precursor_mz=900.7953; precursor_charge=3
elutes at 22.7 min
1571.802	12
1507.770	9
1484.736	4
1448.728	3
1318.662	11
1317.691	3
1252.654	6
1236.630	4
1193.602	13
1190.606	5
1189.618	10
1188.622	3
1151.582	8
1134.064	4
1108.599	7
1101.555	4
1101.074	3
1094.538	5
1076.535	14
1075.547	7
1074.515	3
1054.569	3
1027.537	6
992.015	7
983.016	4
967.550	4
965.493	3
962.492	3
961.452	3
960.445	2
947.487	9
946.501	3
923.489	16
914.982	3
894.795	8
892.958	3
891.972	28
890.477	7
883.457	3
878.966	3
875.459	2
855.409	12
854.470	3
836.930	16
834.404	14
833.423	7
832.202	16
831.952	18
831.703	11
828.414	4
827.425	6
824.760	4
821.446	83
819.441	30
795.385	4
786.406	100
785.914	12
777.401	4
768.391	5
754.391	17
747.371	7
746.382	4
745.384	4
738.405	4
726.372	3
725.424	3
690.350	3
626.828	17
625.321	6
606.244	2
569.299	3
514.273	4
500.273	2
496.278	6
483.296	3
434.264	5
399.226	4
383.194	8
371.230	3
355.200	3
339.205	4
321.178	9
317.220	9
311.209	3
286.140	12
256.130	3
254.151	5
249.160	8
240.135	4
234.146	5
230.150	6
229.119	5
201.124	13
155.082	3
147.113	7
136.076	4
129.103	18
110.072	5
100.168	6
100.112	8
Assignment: DIGITSMHPAAVPGTPQHGHYVISSK
Certainty: confident, 99%
Formula: C119H186N34O36S
Share of listed intensity explained: 35%
Bond coverage: 15 of 25
From protein: H(2)-forming methylenetetrahydromethanopterin dehydrogenase related protein (hmdII, Q6LWJ3)
Measured neutral mass: 2699.364 Da
Peak identities: 129.103 (y1-H2O), 754.391 (y14(2+)), 626.828 (y11(2+)), 923.489 (y18(2+)), 1076.535 (b11-H2O), 201.124 (a2), 1193.602 (b12), 286.140 (b3), 855.409 (b8), 321.178 (y3), 1507.770 (y14), 894.795 (prec-H2O(3+)), 1151.582 (y22(2+)), 147.113 (y1), 890.477 (y8), 992.015 (y19(2+)), 1252.654 (y11), 1027.537 (y9), 110.072 (imm. H), 1190.606 (b23(2+)), 434.264 (y4), 254.151 (internal VPG), 1094.538 (b11), 234.146 (y2), 229.119 (b2), 514.273 (y9(2+)), 1236.630 (y24(2+)), 983.016 (y19-H2O(2+)), 745.384 (y14-H2O(2+)), 828.414 (b17-H2O(2+)), 339.205 (internal PAAV), 136.076 (imm. Y), 240.135 (internal PAA), 399.226 (b4), 1134.064 (b22(2+)), 824.760 (y24(3+)), 256.130 (internal PGT), 1448.728 (b15), 355.200 (internal VPGT), 914.982 (y18-NH3(2+)), 371.230 (a4), 569.299 (b6-H2O), 500.273 (b5)
Probable co-eluting peptide: KTPGVEIEISGGGSGNGIK (2+, m/z 900.48): 230.150 (b2), 317.220 (y3), 483.296 (b5), 725.424 (b7), 746.382 (y9), 854.470 (b8), 946.501 (y11), 967.550 (b9), 1075.547 (y12), 1188.622 (y13)

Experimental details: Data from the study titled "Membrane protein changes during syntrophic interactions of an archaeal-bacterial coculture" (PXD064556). Species listed for the study: Nitratidesulfovibrio vulgaris str. Hildenborough and Methanococcus maripaludis S2. Sample conditions: material: whole cells; medium: CCMA medium, anaerobic, 37 °C; time: stationary phase. The protease used was trypsin. Acquisition details: instrument Orbitrap Exploris 480, fragmentation HCD.